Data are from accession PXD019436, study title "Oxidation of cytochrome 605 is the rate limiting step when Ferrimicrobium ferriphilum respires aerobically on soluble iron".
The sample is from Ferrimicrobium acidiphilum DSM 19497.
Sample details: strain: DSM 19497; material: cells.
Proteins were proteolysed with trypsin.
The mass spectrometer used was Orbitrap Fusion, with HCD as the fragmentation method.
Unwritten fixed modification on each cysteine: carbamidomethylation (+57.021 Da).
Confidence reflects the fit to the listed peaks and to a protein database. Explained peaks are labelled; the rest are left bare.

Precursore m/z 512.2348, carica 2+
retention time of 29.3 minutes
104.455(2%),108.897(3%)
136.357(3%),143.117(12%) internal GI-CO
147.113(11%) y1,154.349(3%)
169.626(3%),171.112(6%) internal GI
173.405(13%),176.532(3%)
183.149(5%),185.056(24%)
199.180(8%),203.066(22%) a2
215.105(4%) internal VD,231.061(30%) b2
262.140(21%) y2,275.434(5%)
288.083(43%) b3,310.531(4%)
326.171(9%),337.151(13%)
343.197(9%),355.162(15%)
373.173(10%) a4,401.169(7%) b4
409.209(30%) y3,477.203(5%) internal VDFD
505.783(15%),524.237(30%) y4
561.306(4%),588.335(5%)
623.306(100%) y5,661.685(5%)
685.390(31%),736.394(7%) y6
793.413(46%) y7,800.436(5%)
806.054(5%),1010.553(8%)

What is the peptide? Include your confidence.
- DDGIVDFDK	99%

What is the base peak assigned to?
What appears at m/z 623.306 is y5, namely the last 5 residues (VDFDK), charge 1+.